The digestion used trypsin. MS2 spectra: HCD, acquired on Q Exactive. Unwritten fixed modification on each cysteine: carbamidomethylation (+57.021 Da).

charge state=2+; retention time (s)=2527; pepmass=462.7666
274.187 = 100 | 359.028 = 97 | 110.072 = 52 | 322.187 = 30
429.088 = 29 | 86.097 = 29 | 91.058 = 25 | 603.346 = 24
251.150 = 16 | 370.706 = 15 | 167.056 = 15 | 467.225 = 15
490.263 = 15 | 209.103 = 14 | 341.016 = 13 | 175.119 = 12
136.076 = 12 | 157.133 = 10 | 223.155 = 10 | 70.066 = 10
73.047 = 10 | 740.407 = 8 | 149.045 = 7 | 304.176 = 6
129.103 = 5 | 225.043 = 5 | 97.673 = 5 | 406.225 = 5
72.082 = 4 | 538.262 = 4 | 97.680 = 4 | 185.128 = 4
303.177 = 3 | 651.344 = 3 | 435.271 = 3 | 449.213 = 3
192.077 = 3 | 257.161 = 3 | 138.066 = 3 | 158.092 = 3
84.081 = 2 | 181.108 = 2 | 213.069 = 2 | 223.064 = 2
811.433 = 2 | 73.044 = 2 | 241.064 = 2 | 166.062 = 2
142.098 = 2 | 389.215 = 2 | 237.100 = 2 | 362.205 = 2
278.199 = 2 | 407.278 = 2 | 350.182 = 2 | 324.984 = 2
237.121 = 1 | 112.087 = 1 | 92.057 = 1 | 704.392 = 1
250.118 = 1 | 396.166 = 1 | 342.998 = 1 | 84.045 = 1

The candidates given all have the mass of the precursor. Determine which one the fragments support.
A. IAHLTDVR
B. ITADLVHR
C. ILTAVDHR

The peptide is IAHLTDVR (A).

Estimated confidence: almost certain, 99%
Assigned peaks: y1 +R = 175.119 | y2 +V = 274.187 | y3 +D = 389.215 | y4 +T = 490.263 | y5 +L = 603.346 | y6 +H = 740.407 | y6++ = 370.706 | y7++ +A = 406.225 | b2 +IA = 185.128 | b3 +H = 322.187 | b4 +L = 435.271 | b6 +TD = 651.344 | y1-NH3 = 158.092 | y2-NH3 = 257.161 | y4-NH3++ = 237.121 | b3-H2O = 304.176 | a2 = 157.133 | a4 = 407.278 | internal-AH-CO = 181.108 | internal-AH = 209.103 | internal-HL-CO = 223.155 | internal-HL = 251.150 | internal-HLTD = 467.225 | imm V = 72.082 | imm L/I = 86.097 | imm H = 110.072 | imm R-NH3 = 112.087